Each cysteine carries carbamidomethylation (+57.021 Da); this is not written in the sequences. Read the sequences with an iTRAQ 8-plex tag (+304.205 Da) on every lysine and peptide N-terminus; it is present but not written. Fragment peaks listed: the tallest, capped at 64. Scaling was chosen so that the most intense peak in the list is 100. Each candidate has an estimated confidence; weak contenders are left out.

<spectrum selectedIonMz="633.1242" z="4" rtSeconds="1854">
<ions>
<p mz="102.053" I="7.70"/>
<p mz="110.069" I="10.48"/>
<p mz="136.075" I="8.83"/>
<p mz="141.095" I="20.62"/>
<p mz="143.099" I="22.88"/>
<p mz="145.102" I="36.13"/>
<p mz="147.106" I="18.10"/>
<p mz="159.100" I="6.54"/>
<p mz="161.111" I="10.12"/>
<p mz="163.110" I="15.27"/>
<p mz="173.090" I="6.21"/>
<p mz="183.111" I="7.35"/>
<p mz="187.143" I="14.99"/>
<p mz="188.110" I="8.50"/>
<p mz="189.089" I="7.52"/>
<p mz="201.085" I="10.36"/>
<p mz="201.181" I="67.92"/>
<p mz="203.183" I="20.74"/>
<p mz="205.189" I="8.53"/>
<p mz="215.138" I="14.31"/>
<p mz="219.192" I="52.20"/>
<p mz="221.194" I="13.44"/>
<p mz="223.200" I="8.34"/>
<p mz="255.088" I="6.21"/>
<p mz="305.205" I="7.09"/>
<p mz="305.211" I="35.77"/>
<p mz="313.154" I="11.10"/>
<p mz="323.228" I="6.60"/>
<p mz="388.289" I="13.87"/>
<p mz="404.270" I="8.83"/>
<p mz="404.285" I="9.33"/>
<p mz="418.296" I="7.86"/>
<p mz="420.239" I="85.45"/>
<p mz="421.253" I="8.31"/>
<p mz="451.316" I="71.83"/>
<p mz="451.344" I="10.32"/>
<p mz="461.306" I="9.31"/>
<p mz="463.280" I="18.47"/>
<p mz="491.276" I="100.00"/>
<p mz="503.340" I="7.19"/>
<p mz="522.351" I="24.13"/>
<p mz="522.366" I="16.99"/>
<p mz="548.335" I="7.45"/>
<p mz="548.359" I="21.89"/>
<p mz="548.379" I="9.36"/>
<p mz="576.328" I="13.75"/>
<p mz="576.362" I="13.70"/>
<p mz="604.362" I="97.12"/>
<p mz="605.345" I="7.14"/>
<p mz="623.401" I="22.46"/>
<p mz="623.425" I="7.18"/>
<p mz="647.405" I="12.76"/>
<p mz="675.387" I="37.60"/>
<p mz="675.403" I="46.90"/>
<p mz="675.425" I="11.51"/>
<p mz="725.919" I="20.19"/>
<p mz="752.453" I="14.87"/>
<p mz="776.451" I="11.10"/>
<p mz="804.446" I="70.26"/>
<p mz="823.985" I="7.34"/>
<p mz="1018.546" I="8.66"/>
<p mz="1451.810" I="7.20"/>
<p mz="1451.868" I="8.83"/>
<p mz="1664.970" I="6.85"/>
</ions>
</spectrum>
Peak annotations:
- 451.316: y1
- 522.351: y2
- 623.401: y3
- 752.453: y4
- 420.239: b1
- 491.276: b2
- 604.362: b3
- 675.403: b4
- 804.446: b5
- 1018.546: b7
- 725.919: b8^2+
- 1664.970: b10
- 823.985: b10-18^2+
- 463.280: a2
- 576.362: a3
- 647.405: a4
- 776.451: a5
- 173.090: int. TA
- 187.143: int. IT-28
- 215.138: int. IT
- 548.335: int. DK
- 305.211: tag ion
Assignment: DALAEVDKITLETAK (0.99)
Molecular formula: C91[13C]21H193N26[15N]3O35
Calculated monoisotopic mass: 2528.4829 Da
Matched intensity: 54%
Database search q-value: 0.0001
Protein: V-type proton ATPase catalytic subunit A (Ahy_A04g021649, A0A445DLJ6)
Position in protein: 586-600
Order not shown by the fragments: V6-D7, I9-T10

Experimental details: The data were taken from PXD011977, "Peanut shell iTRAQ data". The biological source of the sample is Arachis hypogaea. The sample: run type: fraction series; material: shell; extract: high-pH reversed-phase peptide fraction; itraq channels: mixed treatment conditions. The proteins had been digested by trypsin. Mass spectrometer: TripleTOF 5600.